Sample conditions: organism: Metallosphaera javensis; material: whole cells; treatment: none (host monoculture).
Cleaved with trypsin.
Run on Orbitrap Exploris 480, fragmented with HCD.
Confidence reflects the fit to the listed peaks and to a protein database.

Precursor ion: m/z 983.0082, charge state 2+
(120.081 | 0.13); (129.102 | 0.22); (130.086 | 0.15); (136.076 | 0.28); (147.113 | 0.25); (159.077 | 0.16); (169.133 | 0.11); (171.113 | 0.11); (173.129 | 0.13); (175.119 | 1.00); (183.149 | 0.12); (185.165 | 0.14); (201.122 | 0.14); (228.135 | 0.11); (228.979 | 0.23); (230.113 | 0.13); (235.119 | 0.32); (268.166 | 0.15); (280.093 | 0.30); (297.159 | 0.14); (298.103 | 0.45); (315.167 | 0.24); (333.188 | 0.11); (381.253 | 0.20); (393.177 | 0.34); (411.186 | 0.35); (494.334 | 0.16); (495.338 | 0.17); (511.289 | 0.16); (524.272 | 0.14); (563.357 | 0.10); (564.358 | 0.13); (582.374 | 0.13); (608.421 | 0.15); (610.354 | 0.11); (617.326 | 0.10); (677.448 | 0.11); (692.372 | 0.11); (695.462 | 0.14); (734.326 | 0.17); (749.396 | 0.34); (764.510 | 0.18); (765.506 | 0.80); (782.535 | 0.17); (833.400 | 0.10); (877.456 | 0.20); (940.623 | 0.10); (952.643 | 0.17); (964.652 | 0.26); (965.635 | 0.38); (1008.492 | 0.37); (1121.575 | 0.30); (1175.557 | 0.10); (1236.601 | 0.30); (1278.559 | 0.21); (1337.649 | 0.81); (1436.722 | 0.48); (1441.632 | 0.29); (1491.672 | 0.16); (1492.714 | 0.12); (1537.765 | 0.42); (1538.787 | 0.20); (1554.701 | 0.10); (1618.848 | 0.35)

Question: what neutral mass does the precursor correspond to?
Result 1964.002 Da; calc: (m/z − 1.00728) × 2.

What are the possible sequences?
- LSNLTVTDIMQGPVYGTR (0.99)

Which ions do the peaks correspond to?
m/z 175.119: y1 +R
m/z 333.188: y3 +GT
m/z 692.372: y6 +PVY
m/z 749.396: y7 +G
m/z 877.456: y8 +Q
m/z 1008.492: y9 +M
m/z 1121.575: y10 +I
m/z 1236.601: y11 +D
m/z 1337.649: y12 +T
m/z 1436.722: y13 +V
m/z 1537.765: y14 +T
m/z 201.122: b2 +LS
m/z 315.167: b3 +N
m/z 511.289: b5-H2O
m/z 610.354: b6-H2O
m/z 173.129: a2
m/z 136.076: Imm-Y

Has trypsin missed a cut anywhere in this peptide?
No, none.

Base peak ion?
m/z 175.119 is assigned as y1, that is, the last residue (R), charge 1+.

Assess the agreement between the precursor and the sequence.
A theoretical m/z of 983.0091 puts the error at -0.9 ppm.